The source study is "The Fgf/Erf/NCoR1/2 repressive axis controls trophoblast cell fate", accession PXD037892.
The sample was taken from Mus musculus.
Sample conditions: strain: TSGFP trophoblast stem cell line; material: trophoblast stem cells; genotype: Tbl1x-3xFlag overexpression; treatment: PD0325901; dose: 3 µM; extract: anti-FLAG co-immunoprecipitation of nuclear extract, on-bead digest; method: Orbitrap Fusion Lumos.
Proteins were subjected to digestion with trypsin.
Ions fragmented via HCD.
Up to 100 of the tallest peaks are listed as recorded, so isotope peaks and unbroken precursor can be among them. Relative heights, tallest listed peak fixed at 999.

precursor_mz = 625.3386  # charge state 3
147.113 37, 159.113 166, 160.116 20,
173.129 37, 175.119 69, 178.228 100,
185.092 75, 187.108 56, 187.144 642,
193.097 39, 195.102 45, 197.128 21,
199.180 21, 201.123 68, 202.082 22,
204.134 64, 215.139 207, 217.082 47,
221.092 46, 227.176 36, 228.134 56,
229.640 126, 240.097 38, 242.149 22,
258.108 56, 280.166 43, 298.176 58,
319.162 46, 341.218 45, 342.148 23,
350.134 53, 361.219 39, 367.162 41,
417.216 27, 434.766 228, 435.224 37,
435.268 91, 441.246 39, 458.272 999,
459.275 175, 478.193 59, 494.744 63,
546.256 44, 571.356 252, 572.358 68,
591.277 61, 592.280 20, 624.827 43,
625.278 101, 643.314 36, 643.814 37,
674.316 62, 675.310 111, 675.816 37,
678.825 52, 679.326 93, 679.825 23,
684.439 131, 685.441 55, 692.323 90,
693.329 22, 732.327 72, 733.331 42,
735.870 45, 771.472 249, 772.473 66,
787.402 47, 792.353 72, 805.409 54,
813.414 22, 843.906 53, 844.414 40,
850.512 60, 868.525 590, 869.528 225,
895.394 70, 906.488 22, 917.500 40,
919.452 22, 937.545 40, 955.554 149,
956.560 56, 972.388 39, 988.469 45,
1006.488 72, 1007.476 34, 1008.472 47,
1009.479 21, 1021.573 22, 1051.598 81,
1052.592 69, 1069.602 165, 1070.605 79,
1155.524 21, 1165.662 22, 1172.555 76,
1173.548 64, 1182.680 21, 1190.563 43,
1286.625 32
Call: TIGYEQINSPSLLPSVR
ID confidence: almost certain, 99%
Mods: none | Molecular formula: C83H136N22O27 | Monoisotopic mass: 1872.9945 Da | Intensity explained: 77% | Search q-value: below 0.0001 | Neutral mass: 1872.994 Da | Residues whose order the peaks leave open: T1-I2, G3-Y4, E5-Q6, S15-V16
Annotation: int(SV-CO) (159.113); int(SV-CO) 13C (160.116); int(SL-CO) (173.129); y1+ (175.119); int(SP) (185.092); int(SV) (187.108); a2+ (187.144); int(GY-CO) (193.097); b2-H2O+ (197.128); int(LL-CO) (199.180); int(SL) (201.123); int(NS) (202.082); b2+ (215.139); int(GY) (221.092); int(LL) (227.176); int(IN) (228.134); y4++ (229.640); int(EQ-H2O) (240.097); int(QI) (242.149); int(EQ) (258.108); int(PSL-H2O) (280.166); int(PSL) (298.176); int(GYE) (350.134); y3+ (361.219); b4-H2O+ (417.216); y8++ (434.766); b4+ (435.224); y8++ 13C (435.268); y4-NH3+ (441.246); y4+ (458.272); y4+ 13C (459.275); int(GYEQ) (478.193); b5-H2O+ (546.256); y5+ (571.356); y5+ 13C (572.358); b6-H2O+ (674.316); y6+ (684.439); y6+ 13C (685.441); b6+ (692.323); b6+ 13C (693.329); y7+ (771.472); y7+ 13C (772.473); b7-H2O+ (787.402); b7+ (805.409); y8-H2O+ (850.512); y8+ (868.525); y8+ 13C (869.528); b8+ (919.452); y9-H2O+ (937.545); y9+ (955.554); y9+ 13C (956.560); b9-H2O+ (988.469); b9+ (1006.488); y10-H2O+ (1051.598); y10+ (1069.602); y10+ 13C (1070.605); y11-NH3+ (1165.662); b11-H2O+ (1172.555); y11+ (1182.680); b11+ (1190.563); b12-NH3+ (1286.625)